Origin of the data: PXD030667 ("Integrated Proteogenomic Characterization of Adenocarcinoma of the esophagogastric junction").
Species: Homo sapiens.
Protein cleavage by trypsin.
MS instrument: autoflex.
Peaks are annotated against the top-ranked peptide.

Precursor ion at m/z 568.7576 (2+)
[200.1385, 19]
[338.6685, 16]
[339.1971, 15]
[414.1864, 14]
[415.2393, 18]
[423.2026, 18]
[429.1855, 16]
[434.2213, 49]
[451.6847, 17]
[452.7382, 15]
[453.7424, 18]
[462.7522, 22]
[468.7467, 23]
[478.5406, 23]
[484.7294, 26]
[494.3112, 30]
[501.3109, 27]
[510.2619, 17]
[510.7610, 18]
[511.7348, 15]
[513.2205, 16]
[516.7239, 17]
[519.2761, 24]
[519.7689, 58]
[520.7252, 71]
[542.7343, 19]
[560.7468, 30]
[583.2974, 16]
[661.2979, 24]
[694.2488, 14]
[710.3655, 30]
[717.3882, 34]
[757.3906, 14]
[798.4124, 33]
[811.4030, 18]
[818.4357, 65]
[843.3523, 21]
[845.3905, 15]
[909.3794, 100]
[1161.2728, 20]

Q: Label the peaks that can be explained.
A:
y7 909.3794
p-H3PO4 2+ 519.7689
y6-H3PO4 710.3655
y4 494.3112
y5 661.2979
y8-H3PO4 2+ 462.7522
a2 200.1385
y7-H3PO4 811.4030
y8 2+ 511.7348
y7-CH4SO 845.3905

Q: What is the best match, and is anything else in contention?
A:
- NLTM[Oxidation]S[Phospho]PLHK, 98%

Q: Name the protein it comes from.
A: Histone-lysine N-methyltransferase 2D (KMT2D, O14686), residues 1602 to 1610.

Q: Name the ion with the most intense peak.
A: Identity of m/z 909.3794: y7 - the last 7 residues (TMSPLHK), charge 1+.

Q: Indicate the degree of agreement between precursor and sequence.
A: Calculated m/z: 568.7621; error: -8.0 ppm.